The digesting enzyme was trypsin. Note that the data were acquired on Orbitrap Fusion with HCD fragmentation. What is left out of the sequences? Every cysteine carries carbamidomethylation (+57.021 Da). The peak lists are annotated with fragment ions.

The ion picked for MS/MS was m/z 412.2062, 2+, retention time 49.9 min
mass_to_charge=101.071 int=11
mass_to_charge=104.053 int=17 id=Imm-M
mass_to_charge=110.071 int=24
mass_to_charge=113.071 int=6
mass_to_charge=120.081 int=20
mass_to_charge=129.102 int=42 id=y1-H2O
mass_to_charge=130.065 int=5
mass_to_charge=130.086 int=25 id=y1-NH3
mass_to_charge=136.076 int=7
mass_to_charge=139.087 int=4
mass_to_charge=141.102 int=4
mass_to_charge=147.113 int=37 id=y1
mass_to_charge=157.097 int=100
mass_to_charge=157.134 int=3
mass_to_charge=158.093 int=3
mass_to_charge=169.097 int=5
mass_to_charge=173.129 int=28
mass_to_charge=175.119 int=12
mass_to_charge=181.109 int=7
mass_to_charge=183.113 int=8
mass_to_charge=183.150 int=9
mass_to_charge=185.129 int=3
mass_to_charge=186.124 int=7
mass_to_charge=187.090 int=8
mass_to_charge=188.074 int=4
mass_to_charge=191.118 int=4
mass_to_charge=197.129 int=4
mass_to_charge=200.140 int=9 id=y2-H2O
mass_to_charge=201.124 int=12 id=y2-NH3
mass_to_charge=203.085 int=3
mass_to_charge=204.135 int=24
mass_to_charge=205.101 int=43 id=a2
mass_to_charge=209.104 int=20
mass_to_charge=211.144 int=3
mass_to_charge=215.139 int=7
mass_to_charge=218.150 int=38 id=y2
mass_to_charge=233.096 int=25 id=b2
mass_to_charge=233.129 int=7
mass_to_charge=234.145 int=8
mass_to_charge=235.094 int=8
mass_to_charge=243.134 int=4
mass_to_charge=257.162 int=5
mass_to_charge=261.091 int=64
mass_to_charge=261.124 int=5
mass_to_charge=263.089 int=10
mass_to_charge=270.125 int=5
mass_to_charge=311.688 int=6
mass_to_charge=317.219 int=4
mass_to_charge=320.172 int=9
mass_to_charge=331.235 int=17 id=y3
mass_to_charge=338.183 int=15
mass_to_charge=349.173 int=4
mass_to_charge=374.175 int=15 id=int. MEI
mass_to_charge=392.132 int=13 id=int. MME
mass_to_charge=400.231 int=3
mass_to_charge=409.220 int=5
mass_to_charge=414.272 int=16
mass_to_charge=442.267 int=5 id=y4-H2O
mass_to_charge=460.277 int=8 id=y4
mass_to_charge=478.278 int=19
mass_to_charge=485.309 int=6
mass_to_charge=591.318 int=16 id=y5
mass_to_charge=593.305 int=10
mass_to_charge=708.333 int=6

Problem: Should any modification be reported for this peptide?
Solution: Nope.

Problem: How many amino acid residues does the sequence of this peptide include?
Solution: 7 residues long.

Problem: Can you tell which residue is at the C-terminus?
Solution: Lysine, symbol K.

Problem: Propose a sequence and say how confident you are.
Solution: TMMEIAK - almost certain, 99%

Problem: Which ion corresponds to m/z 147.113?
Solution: m/z 147.113 is due to y1, that is, the last residue (K), charge 1+.

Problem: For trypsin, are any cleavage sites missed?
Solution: No missed cleavages.

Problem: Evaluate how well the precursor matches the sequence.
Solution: Since the calculated m/z is 412.2062, the error works out to -0.1 ppm.